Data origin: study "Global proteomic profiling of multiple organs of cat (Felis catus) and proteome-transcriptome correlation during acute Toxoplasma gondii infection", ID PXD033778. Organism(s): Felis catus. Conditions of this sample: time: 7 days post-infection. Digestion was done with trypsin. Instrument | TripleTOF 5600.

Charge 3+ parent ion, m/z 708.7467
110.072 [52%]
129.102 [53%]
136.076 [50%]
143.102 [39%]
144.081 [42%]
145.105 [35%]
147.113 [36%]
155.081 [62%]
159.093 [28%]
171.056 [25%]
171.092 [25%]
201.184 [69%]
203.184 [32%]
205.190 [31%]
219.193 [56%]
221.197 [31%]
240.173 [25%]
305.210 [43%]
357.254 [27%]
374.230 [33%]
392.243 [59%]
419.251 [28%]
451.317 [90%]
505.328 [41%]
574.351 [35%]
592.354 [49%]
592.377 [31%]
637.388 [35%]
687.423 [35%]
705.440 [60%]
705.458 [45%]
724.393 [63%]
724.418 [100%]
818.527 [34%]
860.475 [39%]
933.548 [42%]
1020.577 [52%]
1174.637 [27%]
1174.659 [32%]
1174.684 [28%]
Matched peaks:
  724.418 y4+
  451.317 y1+
  155.081 int. PG
  705.440 b4+
  392.243 b1+
  1020.577 b7+
  592.354 b3+
  305.210 cleaved tag
  933.548 b6+
  505.328 b2+
  687.423 b4-H2O+
  574.351 b3-H2O+
  637.388 y3+
  818.527 b5+
  1174.659 b9+
  419.251 y5++
Peptide: [iTRAQ8plex]-SISIIDSPGILSGEK[iTRAQ8plex]
Estimated probability: 99%
Not ruled out: none found
Modifications: an iTRAQ 8-plex tag on the N-terminus and an iTRAQ 8-plex tag on K15 | Elemental formula: C80[13C]14H162N22[15N]2O30 | Calculated monoisotopic mass: 2123.2299 Da | Error: -5.5 ppm | Backbone bonds with an ion: 12 of 14 | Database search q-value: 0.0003 | Neutral mass: 2123.218 Da | Residues the ladder does not order: P8-G9, G13-E14